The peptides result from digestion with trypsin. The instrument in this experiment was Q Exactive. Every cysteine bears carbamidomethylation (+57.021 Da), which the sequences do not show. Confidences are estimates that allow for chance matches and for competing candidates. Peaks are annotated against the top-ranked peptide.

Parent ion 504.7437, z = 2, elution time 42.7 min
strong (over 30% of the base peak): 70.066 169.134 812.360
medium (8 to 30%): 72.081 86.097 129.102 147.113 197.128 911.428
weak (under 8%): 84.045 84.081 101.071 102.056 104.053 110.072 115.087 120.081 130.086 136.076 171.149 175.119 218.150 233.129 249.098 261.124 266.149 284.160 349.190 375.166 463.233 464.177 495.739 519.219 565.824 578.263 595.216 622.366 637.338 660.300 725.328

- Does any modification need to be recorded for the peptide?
  No modification to report.

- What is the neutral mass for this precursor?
  By the relation M = (m/z − 1.00728) × 2, M is 1007.473 Da.

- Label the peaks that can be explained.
  immonium P at 70.07; a2 at 169.13; y7 at 812.36; b2 at 197.13; y8 at 911.43; immonium V at 72.08; y1 at 147.11; y1-H2O at 129.10; immonium K-NH3 at 84.08; y2 at 218.15; y4 at 463.23; y6 at 725.33; immonium M at 104.05; y1-NH3 at 130.09; y3 at 349.19; b3 at 284.16; y5 at 578.26; internal SFDN at 464.18; immonium F at 120.08; b3-H2O at 266.15; b6 at 660.30; precursor-H2O++ at 495.74

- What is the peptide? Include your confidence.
  PVSFDNMAK [0.99]

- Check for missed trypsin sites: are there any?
  No missed sites.

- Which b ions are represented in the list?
  b2, b3 and b6.